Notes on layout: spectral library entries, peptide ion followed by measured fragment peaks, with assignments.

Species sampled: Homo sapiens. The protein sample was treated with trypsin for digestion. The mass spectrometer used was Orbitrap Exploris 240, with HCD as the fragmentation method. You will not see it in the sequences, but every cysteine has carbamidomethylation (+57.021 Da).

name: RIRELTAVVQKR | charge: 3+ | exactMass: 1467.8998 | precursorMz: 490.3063
mass=110.071;height=17
mass=115.086;height=7
mass=119.689;height=7
mass=120.080;height=15
mass=129.102;height=84
mass=130.086;height=9
mass=136.075;height=12
mass=143.118;height=8
mass=147.112;height=19
mass=162.789;height=18
mass=175.119;height=86 y_1
mass=183.149;height=12
mass=187.144;height=43 int LT-CO
mass=211.145;height=9
mass=215.140;height=10 int LT
mass=229.117;height=15
mass=239.149;height=9
mass=239.755;height=8
mass=240.132;height=12
mass=261.146;height=11
mass=267.062;height=10
mass=278.171;height=22 b_4++
mass=291.063;height=9
mass=296.102;height=7
mass=389.968;height=11
mass=431.271;height=16 y_3
mass=436.257;height=9
mass=443.256;height=9
mass=445.233;height=13
mass=469.957;height=10
mass=470.296;height=22 b_8++
mass=470.967;height=11
mass=473.264;height=13
mass=475.632;height=27
mass=478.624;height=10
mass=478.960;height=25
mass=484.302;height=25 parent-H2O+++
mass=484.631;height=100 parent-NH3+++
mass=530.339;height=36 y_4
mass=538.311;height=12 b_4-NH3
mass=583.850;height=20 b_10++
mass=629.415;height=9 y_5
mass=647.901;height=32 b_11++
mass=651.137;height=12
mass=652.299;height=13
mass=656.905;height=12 y_11++
mass=700.441;height=12 y_6
mass=705.431;height=15
mass=705.929;height=18
mass=752.460;height=18
mass=765.378;height=12
mass=1158.481;height=12
mass=1225.740;height=10
//
Confidence: confident, 99%

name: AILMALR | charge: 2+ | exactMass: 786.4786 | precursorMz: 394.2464
mass=104.053;height=1 imm. M
mass=112.087;height=1 imm. R-NH3
mass=114.091;height=1
mass=115.087;height=1
mass=116.070;height=1
mass=120.081;height=1
mass=149.023;height=1
mass=156.113;height=2
mass=157.133;height=98 a_2
mass=158.092;height=5 y_1-NH3
mass=169.133;height=11
mass=175.089;height=1 int MA-CO
mass=175.119;height=23 y_1
mass=185.128;height=33 b_2
mass=199.180;height=4 int IL-CO
mass=203.084;height=3 int MA
mass=217.136;height=10 int LM-CO
mass=227.175;height=1 int IL
mass=245.131;height=7 int LM
mass=253.191;height=1
mass=271.176;height=9 y_2-NH3
mass=288.202;height=4 y_2
mass=298.212;height=3 b_3
mass=316.168;height=10 int LMA
mass=342.214;height=7 y_3-NH3
mass=359.239;height=25 y_3
mass=401.258;height=1 a_4
mass=429.253;height=1 b_4
mass=473.254;height=3 y_4-NH3
mass=490.280;height=48 y_4
mass=585.354;height=1
mass=586.337;height=3 y_5-NH3
mass=603.363;height=100 y_5
mass=716.448;height=2 y_6
//
Confidence: confident, 99%

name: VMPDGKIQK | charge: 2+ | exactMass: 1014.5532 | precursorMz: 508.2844
mass=104.053;height=21 imm. M
mass=110.097;height=8
mass=112.087;height=3
mass=120.081;height=3
mass=129.102;height=28 y_1-H2O
mass=130.086;height=5 y_1-NH3
mass=136.076;height=8
mass=147.113;height=11 y_1
mass=155.118;height=100
mass=175.119;height=10
mass=183.113;height=4
mass=185.092;height=10 int PD-CO
mass=186.123;height=7 int GK
mass=201.105;height=3
mass=203.121;height=98 a_2
mass=213.087;height=15 int PD
mass=223.107;height=9
mass=228.134;height=7
mass=231.116;height=18 b_2
mass=242.150;height=4 int IQ
mass=251.104;height=3
mass=257.160;height=4 y_2-H2O
mass=258.144;height=8 y_2-NH3
mass=270.108;height=4 int PDG
mass=275.171;height=6 y_2
mass=301.150;height=4 int DGK
mass=329.182;height=4
mass=377.258;height=3
mass=380.193;height=6
mass=384.224;height=16 y_7-H2O++
mass=385.219;height=3
mass=388.255;height=11 y_3
mass=393.229;height=98 y_7++
mass=396.223;height=3
mass=398.203;height=18 int PDGK
mass=414.236;height=4 int DGKI
mass=429.895;height=4
mass=450.787;height=5
mass=456.257;height=3
mass=458.750;height=7 y_8++
mass=468.237;height=3
mass=483.291;height=3
mass=493.277;height=17
mass=511.287;height=22 int PDGKI
mass=542.294;height=3
mass=556.342;height=3 y_5-NH3
mass=573.372;height=35 y_5
mass=619.280;height=4
mass=622.321;height=4
mass=623.272;height=7
mass=624.329;height=4
mass=638.334;height=4
mass=639.344;height=17 int PDGKIQ
mass=657.357;height=7
mass=670.387;height=4 y_6-H2O
mass=671.383;height=4
mass=684.345;height=4
mass=688.398;height=35 y_6
mass=690.312;height=8
mass=698.378;height=3
mass=767.441;height=7 y_7-H2O
mass=768.433;height=4
mass=785.451;height=84 y_7
mass=789.392;height=5
//
Confidence: confident, 99%